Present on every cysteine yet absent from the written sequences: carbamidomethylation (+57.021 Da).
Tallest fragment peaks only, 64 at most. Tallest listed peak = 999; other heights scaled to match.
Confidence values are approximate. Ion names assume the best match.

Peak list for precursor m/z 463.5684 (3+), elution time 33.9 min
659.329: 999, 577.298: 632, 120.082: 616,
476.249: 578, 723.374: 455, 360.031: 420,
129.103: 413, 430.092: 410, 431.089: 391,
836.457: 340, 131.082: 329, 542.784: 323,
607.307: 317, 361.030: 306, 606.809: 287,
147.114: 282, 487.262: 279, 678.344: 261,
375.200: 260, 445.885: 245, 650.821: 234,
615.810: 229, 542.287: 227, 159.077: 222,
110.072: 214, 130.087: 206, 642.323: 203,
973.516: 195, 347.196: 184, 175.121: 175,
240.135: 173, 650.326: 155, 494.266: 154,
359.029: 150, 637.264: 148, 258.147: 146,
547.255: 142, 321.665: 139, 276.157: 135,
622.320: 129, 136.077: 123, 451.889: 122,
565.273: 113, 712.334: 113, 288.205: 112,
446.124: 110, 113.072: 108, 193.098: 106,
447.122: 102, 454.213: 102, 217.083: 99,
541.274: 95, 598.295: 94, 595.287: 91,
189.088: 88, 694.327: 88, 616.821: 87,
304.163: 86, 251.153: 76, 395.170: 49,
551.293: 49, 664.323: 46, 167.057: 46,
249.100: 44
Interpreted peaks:
* 147.114 = y1+ +K
* 276.157 = y2+ +E
* 347.196 = y3+ +A
* 494.266 = y4+ +F
* 622.320 = y5+ +Q
* 723.374 = y6+ +T
* 836.457 = y7+ +L
* 973.516 = y8+ +H
* 487.262 = y8++
* 551.293 = y9++ +Q
* 615.810 = y10++ +E
* 659.329 = y11++ +S
* 159.077 = b2+ +AS
* 129.103 = y1-H2O+
* 130.087 = y1-NH3+
* 258.147 = y2-H2O+
* 476.249 = y4-H2O+
* 542.287 = y9-H2O++
* 542.784 = y9-NH3++
* 606.809 = y10-H2O++
* 607.307 = y10-NH3++
* 650.326 = y11-H2O++
* 650.821 = y11-NH3++
* 131.082 = a2+
* 189.088 = int(SE-CO)
* 217.083 = int(SE)
* 251.153 = int(HL)
* 395.170 = int(EQH)
* 110.072 = imm. H
* 120.082 = imm. F
Candidates, best first:
#1 ASEQHLTQFAEK, near certain
Modified residues: none
Molecular formula: C60H93N17O21
Calculated monoisotopic mass: 1387.6732 Da
Protein: Homer protein homolog 3 (HOMER3, Q9NSC5)
Residues: 94-105
Taxon: Homo sapiens
Observed mass: 1387.683 Da

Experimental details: Sample source (organism): Homo sapiens. Peptides were fragmented with HCD.